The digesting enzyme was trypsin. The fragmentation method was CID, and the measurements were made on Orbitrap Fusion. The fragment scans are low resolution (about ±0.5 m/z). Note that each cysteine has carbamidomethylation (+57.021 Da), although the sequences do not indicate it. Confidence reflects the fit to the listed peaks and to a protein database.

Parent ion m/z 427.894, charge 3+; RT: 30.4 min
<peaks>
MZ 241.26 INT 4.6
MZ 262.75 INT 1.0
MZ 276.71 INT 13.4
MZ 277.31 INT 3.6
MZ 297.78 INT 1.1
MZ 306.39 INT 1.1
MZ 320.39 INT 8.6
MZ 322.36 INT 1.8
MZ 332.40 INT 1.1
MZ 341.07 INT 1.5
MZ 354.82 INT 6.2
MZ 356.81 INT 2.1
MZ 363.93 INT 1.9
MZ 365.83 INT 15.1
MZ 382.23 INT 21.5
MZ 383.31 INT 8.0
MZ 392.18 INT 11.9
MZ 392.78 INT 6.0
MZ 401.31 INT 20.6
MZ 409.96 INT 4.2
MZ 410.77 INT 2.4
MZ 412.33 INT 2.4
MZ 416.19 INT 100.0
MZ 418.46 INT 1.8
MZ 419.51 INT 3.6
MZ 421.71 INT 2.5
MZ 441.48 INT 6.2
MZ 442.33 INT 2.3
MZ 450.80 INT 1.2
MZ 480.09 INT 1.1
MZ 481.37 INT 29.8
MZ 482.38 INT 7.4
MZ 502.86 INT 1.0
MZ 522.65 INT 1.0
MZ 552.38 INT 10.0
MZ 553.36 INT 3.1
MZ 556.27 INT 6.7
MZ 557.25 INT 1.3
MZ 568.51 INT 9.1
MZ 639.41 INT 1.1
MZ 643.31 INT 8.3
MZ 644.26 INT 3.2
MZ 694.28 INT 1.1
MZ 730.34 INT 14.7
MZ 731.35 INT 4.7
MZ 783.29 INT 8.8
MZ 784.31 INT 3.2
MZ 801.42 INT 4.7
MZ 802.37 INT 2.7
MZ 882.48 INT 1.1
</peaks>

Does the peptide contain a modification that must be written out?
No modifications to list.

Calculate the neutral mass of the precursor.
1280.660 Da, calculated as (m/z − 1.00728) × 3.

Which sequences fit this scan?
1. KGPVVASSDYMK (prob. 0.99)

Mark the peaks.
241.26 b5(2+)
276.71 b6(2+)
320.39 b7(2+)
354.82 b8-H2O(2+)
356.81 y6-H2O(2+)
365.83 y6(2+)
382.23 b4
383.31 b4+i
392.18 y7-H2O(2+)
401.31 y7(2+)
412.33 b9-H2O(2+)
481.37 b5
482.38 b5+i
552.38 b6
553.36 b6+i
556.27 y4
557.25 y4+i
568.51 b11(2+) or y11-H2O(2+)
639.41 b7
643.31 y5
644.26 y5+i
730.34 y6
731.35 y6+i
801.42 y7
802.37 y7+i

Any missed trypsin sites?
1 left uncut: after K1.

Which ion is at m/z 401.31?
m/z 401.31 is labelled y7(2+), which refers to the last 7 residues (ASSDYMK), charge 2+.

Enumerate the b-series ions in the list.
b4, b5, b6 and b7.

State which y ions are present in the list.
y4, y5, y6 and y7.